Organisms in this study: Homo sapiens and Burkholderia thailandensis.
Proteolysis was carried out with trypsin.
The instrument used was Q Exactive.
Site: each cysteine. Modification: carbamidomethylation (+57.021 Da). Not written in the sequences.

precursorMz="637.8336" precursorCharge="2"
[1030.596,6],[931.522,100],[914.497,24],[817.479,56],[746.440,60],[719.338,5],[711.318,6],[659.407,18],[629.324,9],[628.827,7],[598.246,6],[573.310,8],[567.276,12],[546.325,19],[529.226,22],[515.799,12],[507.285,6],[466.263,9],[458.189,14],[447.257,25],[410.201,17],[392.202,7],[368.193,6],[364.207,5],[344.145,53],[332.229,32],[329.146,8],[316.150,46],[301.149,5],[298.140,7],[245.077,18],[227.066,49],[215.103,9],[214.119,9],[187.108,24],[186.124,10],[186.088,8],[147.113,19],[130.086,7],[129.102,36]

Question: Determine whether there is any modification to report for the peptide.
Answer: The answer is yes: acetylation on the N-terminus.

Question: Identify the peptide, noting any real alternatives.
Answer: [+42.0106]-SDVNASLVDGKK (confidence 99%)

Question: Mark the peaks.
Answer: y9 at 931.522 | y7 at 746.440 | y8 at 817.479 | b3 at 344.145 | b2-H2O at 227.066 | a3 at 316.150 | y1-H2O at 129.102 | y3 at 332.229 | y4 at 447.257 | y9-NH3 at 914.497 | internal DV-CO at 187.108 | b5 at 529.226 | y5 at 546.325 | y1 at 147.113 | b2 at 245.077 | y6 at 659.407 | b4 at 458.189 | y10^2 at 515.799 | internal GK at 186.124 | prec-NH3^2 at 629.324 | internal VN at 214.119 | y9^2 at 466.263 | internal DV at 215.103 | internal DVN at 329.146 | y11^2 at 573.310 | internal NA at 186.088 | y1-NH3 at 130.086 | prec-H2O^2 at 628.827 | y10 at 1030.596 | b6-H2O at 598.246 | y10-NH3^2 at 507.285 | internal DGK at 301.149

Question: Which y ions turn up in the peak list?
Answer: y1, y3, y4, y5, y6, y7, y8, y9, y10 and y11.

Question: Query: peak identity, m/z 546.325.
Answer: The identity of the m/z 546.325 peak is y5: the last 5 residues (VDGKK), charge 1+.

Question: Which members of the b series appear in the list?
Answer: b2, b3, b4 and b5.